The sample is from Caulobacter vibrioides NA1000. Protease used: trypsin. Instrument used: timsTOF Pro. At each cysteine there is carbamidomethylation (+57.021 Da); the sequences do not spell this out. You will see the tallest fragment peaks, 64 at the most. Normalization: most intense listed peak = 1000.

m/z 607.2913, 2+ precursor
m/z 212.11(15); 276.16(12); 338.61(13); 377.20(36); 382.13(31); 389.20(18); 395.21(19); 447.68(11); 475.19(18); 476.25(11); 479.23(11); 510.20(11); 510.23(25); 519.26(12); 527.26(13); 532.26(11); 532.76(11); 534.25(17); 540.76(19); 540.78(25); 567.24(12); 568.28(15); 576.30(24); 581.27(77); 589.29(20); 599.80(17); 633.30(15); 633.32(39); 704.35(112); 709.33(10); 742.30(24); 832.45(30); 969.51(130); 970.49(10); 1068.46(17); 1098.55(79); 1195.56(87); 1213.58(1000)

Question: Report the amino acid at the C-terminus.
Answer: The residue is lysine (K).

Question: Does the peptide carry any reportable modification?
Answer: Nope.

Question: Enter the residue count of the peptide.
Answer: The peptide is 11 residues long.

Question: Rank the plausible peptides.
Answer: {"DEHKAGAQTEK": "99%"}

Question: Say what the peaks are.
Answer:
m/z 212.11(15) ?; 276.16(12) y2+; 338.61(13) ?; 377.20(36) y3+; 382.13(31) b3+; 389.20(18) ?; 395.21(19) ?; 447.68(11) ?; 475.19(18) ?; 476.25(11) y9-H2O++; 479.23(11) ?; 510.20(11) ?; 510.23(25) b4+; 519.26(12) ?; 527.26(13) ?; 532.26(11) ?; 532.76(11) ?; 534.25(17) b10++; 540.76(19) ?; 540.78(25) y10-H2O++; 567.24(12) ?; 568.28(15) ?; 576.30(24) y5+; 581.27(77) b5+; 589.29(20) ?; 599.80(17) ?; 633.30(15) ?; 633.32(39) y6+; 704.35(112) y7+; 709.33(10) b7+; 742.30(24) ?; 832.45(30) y8+; 969.51(130) y9+; 970.49(10) ?; 1068.46(17) ?; 1098.55(79) y10+; 1195.56(87) ?; 1213.58(1000) parent+

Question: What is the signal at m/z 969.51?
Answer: It is y9+ at m/z 969.51: the last 9 residues (HKAGAQTEK), charge 1+.

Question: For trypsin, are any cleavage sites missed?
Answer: The missed-cleavage count is 1, with no cut after K4.

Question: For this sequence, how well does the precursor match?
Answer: -4.5 ppm, based on a calculated m/z of 607.2940.

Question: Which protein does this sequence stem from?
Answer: Conserved hypothetical membrane protein (CCNA_03363, A0A0H3CD27), residues 26 to 36.